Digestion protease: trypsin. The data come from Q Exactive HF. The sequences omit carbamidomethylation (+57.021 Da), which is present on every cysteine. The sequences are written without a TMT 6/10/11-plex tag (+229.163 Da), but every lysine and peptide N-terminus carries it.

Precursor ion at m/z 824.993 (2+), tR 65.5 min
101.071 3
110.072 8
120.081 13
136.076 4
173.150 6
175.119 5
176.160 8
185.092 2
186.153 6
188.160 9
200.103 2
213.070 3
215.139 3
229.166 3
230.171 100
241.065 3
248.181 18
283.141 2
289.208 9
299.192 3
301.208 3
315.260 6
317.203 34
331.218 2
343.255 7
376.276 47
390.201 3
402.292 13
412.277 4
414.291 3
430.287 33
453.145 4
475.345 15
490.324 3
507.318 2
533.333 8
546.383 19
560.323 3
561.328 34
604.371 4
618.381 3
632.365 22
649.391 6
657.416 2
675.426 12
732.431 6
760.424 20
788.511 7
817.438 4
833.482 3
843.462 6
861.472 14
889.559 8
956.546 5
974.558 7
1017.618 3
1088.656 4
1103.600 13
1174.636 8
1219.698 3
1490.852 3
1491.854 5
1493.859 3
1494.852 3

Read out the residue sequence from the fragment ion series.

The precursor has m/z 824.993 and charge 2+, which gives a neutral mass of 1647.971 Da.

We read the y series from the C-terminus, starting from water plus a proton (19.018):
y1 376.276: +357.258 = K(+229.16)
y2 475.345: +99.069 = V
y3 546.383: +71.038 = A
y4 675.426: +129.043 = E
y5 788.511: +113.085 = L/I
y6 889.559: +101.048 = T
y7 1017.618: +128.059 = Q
y8 1088.656: +71.038 = A
y9 1219.698: +131.042 = M
Subtract the last y ion from the whole peptide (MH+): 429.28 = possibly L/I + S, or T + V, after taking off the terminal +229.16

For the b series, read from the N-terminus and start from a proton (1.007):
b1 317.203: +316.196 = S with the terminal +229.16
b2 430.287: +113.084 = L/I
b3 561.328: +131.041 = M
b4 632.365: +71.037 = A
b5 760.424: +128.059 = Q
b6 861.472: +101.048 = T
b7 974.558: +113.086 = L/I
b8 1103.600: +129.042 = E
b9 1174.636: +71.036 = A
(MH+ - H2O) less the final b ion: 456.33 = possibly K(+229.16) + V

The peptide in the match is SLMAQTLEAVK, at 1647.964 Da by calculation. Caveat: nothing in these steps tells L from I.

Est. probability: 99%
Assignments: 101.071 imm Q, 200.103 internal AQ, 215.139 internal TL, 230.171 whole tag, 289.208 a1, 317.203 b1, 376.276 y1, 402.292 a2, 412.277 b2-H2O, 430.287 b2, 475.345 y2, 533.333 a3, 546.383 y3, 561.328 b3, 604.371 a4, 632.365 b4, 657.416 y4-H2O, 675.426 y4, 732.431 a5, 760.424 b5, 788.511 y5, 833.482 a6, 843.462 b6-H2O, 861.472 b6, 889.559 y6, 956.546 b7-H2O, 974.558 b7, 1017.618 y7, 1088.656 y8, 1103.600 b8, 1174.636 b9, 1219.698 y9